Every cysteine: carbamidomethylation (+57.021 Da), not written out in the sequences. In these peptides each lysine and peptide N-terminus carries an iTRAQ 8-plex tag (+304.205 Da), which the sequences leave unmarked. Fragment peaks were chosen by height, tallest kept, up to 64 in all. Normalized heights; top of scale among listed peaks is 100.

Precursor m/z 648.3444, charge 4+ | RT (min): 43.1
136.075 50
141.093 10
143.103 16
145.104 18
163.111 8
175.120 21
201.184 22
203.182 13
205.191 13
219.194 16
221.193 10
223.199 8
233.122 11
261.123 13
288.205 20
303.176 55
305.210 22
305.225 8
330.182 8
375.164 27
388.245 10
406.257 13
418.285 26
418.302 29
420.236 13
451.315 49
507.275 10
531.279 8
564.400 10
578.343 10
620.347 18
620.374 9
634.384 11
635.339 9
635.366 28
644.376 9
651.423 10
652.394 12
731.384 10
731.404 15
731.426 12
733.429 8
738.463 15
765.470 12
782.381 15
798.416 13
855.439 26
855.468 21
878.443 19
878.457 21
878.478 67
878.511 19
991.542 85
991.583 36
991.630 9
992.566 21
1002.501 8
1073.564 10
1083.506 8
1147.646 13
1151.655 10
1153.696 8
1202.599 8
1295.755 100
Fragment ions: 451.32 -> y1+ +K, 564.40 -> y2+ +L, 651.42 -> y3+ +S, 738.46 -> y4+ +S, 406.26 -> b1+ +T, 578.34 -> b3+ +AT, 635.37 -> b4+ +G, 798.42 -> b5+ +Y, 855.44 -> b6+ +G, 1002.50 -> b7+ +F, 1073.56 -> b8+ +A, 1202.60 -> b9+ +E, 375.16 -> int. PYN, 136.08 -> imm(Y), 305.21 -> cleaved tag
Peptide candidates: {"TATGYGFAEPYNLYSSLK": "very strong, 99%"}
Modifications: only the fixed ones | Molecular formula: C106[13C]14H180N26[15N]2O35 | Calculated mass: 2589.3576 Da | Precursor error: -3.5 ppm | Matched intensity: 24% | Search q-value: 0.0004 | Protein's organism: Felis catus | Precursor neutral mass: 2589.348 Da

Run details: Origin (species): Felis catus. Experimental condition: time: 7 days post-infection. The digesting enzyme was trypsin. Run on TripleTOF 5600.